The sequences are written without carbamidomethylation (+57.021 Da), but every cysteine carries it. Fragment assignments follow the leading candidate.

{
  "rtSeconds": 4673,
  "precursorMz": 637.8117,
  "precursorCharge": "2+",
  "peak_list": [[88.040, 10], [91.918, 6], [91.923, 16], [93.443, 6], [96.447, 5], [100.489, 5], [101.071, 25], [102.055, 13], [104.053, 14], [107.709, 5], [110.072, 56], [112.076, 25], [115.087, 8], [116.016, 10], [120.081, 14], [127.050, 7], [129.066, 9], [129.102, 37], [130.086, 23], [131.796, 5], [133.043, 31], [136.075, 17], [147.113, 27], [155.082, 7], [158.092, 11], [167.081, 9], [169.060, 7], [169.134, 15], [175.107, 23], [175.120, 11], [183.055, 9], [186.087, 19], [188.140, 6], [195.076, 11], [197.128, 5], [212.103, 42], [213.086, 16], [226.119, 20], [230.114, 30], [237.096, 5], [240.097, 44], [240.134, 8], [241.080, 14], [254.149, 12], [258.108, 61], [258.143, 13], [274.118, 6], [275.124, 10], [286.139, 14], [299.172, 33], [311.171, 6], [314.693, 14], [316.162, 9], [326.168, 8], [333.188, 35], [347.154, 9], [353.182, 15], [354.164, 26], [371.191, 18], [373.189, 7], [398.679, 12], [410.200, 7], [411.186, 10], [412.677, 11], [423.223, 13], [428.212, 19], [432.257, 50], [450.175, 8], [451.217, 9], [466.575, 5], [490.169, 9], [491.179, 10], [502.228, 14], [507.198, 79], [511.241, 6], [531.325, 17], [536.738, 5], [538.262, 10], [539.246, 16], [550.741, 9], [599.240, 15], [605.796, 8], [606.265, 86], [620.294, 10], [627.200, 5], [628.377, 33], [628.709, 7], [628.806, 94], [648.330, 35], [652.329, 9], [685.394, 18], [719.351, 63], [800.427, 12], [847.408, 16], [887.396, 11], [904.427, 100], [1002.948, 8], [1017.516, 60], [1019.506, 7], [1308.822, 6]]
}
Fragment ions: 175.120 y1 | 450.175 y3 | 507.198 y4 | 606.265 y5 | 719.351 y6 | 847.408 y7 | 904.427 y8 | 1017.516 y9 | 258.108 b2 | 371.191 b3 | 428.212 b4 | 158.092 y1-NH3 | 490.169 y4-NH3 | 887.396 y8-NH3 | 240.097 b2-H2O | 241.080 b2-NH3 | 353.182 b3-H2O | 354.164 b3-NH3 | 410.200 b4-H2O | 411.186 b4-NH3 | 538.262 b5-H2O | 539.246 b5-NH3 | 652.329 b6-NH3 | 101.071 a1 | 230.114 a2 | 628.806 precursor-H2O++ | 186.087 int(GQ) | 299.172 int(IGQ) | 102.055 imm(E) | 133.043 imm(C(cam))
Top hit: QEIGQIVGCS[Formyl]R
How sure: strong
Also possible: none close
Modified residues: formylation on S10
Molecular formula: C51H87N17O19S
Mass error: +0.3 ppm
Explained intensity: 50%
Bond coverage: 8 of 10
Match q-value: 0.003
Precursor neutral mass: 1273.609 Da

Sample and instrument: Digestion was done with trypsin. Recorded with HCD fragmentation (instrument: Q Exactive).